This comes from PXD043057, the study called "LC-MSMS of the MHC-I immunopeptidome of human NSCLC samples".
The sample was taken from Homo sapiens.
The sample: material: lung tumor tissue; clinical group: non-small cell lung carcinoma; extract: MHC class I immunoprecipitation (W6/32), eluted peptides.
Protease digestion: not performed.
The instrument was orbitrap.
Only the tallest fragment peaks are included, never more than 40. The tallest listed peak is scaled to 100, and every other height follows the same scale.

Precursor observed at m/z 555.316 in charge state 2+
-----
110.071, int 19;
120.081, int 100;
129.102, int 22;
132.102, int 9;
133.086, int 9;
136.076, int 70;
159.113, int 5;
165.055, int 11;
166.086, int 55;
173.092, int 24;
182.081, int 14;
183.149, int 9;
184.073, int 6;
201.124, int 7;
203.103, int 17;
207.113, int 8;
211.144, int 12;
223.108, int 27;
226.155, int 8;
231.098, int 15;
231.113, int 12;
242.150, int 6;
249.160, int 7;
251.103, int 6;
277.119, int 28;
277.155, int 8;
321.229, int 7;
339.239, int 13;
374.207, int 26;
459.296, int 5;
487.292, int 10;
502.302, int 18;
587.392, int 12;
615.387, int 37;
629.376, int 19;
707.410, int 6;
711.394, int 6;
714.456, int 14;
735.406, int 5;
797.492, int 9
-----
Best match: KPIYIVTEF
Estimated probability: 0.50
Next best: KPLYIVTEF 0.50
Ion assignments under the best match: 120.081 imm. F | 136.076 imm. Y | 166.086 y1 | 183.149 int. PI-CO | 201.124 int. VT | 203.103 int. TE-CO | 211.144 int. PI | 226.155 b2 | 231.098 int. TE | 249.160 int. IY-CO | 277.119 y2-H2O | 277.155 int. IY | 321.229 b3-H2O | 339.239 b3 | 374.207 int. PIY | 487.292 int. PIYI | 502.302 b4 | 587.392 a5 | 615.387 b5 | 714.456 b6 | 797.492 b7-H2O